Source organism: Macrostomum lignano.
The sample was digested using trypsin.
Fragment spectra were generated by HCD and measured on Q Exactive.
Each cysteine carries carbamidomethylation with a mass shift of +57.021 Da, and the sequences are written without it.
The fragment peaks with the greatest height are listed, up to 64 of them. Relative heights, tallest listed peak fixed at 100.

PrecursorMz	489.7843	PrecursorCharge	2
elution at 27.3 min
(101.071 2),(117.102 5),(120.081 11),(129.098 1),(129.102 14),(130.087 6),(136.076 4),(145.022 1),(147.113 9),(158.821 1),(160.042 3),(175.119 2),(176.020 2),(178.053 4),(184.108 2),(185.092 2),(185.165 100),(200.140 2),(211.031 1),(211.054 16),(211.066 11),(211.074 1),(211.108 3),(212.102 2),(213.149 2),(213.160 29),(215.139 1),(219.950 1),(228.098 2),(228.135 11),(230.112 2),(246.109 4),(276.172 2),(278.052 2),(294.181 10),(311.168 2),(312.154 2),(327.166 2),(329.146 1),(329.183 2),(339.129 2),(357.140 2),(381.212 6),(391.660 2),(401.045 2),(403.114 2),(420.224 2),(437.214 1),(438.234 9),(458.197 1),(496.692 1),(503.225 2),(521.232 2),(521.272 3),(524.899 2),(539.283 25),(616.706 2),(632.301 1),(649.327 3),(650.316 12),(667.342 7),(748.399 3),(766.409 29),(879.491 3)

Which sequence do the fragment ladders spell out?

The precursor, m/z 489.7843 with charge state 2+, has neutral mass 977.554 Da.

y fragments, read from the C-terminus, starting with one water and one proton (19.018):
y1 147.113: +128.095 = K
y2 294.181: +147.068 = F
y3 381.212: +87.031 = S
y4 438.234: +57.022 = G
y5 539.283: +101.049 = T
y6 667.342: +128.059 = Q
y7 766.409: +99.067 = V
y8 879.491: +113.082 = L/I
Going from the last y ion to the whole peptide (MH+): 99.07 = V

The matched peptide reads VIVQTGSFK and has a calculated mass of 977.555 Da. The masses do not tell L from I, so that choice is not read from the ladders.

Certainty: 0.99
Marked peaks: 147.113 (y1); 294.181 (y2); 381.212 (y3); 438.234 (y4); 539.283 (y5); 667.342 (y6); 766.409 (y7); 879.491 (y8); 213.160 (b2); 129.102 (y1-H2O); 130.087 (y1-NH3); 276.172 (y2-H2O); 420.224 (y4-H2O); 211.108 (y4-NH3²⁺); 521.272 (y5-H2O); 649.327 (y6-H2O); 650.316 (y6-NH3); 748.399 (y7-H2O); 185.165 (a2); 200.140 (internal VQ-CO); 212.102 (internal QT-H2O); 228.098 (internal TGS-H2O); 228.135 (internal VQ); 230.112 (internal QT); 246.109 (internal TGS); 329.183 (internal VQT); 101.071 (immonium Q); 120.081 (immonium F)